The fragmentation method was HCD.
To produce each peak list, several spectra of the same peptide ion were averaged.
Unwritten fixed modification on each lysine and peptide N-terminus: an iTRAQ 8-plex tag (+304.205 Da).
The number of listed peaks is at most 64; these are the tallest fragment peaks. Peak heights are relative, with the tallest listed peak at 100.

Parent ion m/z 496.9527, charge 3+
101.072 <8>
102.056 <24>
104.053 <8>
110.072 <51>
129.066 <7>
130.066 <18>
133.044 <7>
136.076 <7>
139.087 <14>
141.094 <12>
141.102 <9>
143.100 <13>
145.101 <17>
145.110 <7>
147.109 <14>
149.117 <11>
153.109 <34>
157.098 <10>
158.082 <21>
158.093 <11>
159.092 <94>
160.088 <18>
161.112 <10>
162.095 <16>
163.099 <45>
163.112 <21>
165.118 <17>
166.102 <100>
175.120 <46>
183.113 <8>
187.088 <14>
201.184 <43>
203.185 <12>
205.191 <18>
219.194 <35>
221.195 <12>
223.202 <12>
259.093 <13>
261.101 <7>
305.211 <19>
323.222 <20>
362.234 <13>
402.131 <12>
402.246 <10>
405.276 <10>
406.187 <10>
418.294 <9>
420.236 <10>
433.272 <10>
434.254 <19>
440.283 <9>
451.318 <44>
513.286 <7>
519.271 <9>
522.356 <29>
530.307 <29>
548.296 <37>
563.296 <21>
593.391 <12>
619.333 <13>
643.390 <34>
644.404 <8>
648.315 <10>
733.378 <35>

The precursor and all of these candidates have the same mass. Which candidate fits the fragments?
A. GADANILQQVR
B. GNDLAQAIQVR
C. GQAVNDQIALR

A - GADANILQQVR.

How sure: 99%
Fragment annotation: imm. Q = 101.072, y1-NH3 = 158.093, y1 = 175.120, tag ion = 305.211, b1 = 362.234, y3 = 402.246, a2 = 405.276, b2 = 433.272, y4-NH3 = 513.286, y4 = 530.307, b3 = 548.296, b4 = 619.333, y5 = 643.390, y5 M+1 = 644.404, b5 = 733.378